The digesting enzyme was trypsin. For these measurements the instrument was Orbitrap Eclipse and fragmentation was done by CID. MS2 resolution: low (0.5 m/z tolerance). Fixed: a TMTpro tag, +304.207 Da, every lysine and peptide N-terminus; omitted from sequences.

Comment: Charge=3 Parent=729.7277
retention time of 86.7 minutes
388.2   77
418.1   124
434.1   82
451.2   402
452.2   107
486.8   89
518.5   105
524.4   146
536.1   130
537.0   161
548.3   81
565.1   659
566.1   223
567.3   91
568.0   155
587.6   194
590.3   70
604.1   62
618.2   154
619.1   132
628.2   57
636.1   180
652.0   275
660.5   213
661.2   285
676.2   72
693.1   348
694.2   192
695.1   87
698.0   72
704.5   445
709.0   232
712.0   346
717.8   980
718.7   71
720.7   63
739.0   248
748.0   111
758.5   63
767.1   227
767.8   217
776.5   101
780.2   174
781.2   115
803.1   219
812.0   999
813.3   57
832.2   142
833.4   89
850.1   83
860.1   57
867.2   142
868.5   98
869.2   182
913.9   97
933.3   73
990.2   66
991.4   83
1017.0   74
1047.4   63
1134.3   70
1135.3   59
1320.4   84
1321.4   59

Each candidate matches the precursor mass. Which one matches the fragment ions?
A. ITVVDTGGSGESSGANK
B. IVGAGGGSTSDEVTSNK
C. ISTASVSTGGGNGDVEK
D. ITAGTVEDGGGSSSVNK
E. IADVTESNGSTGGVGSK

A, sequence ITVVDTGGSGESSGANK. A count of matched b and y ions gives 17 for A, 4 for B, 4 for C, 6 for D and 8 for E.

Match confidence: confident, 99%
Labelled peaks:
418.1 → b(1)
434.1 → y(1)-NH3 or y(6)++
451.2 → y(1)
452.2 → y(1) iso1
524.4 → b(8)++
565.1 → y(2)
566.1 → y(2) iso1
618.2 → b(3)
628.2 → y(11)++
636.1 → y(3)
660.5 → b(11)++
676.2 → y(4)-NH3
693.1 → y(4)
694.2 → y(4) iso1
704.5 → b(12)++
780.2 → y(5)
812.0 → b(15)++
832.2 → b(5)
867.2 → y(6)
933.3 → b(6)
990.2 → b(7)
1047.4 → b(8)
1134.3 → b(9)
1135.3 → b(9) iso1
1320.4 → b(11)
1321.4 → b(11) iso1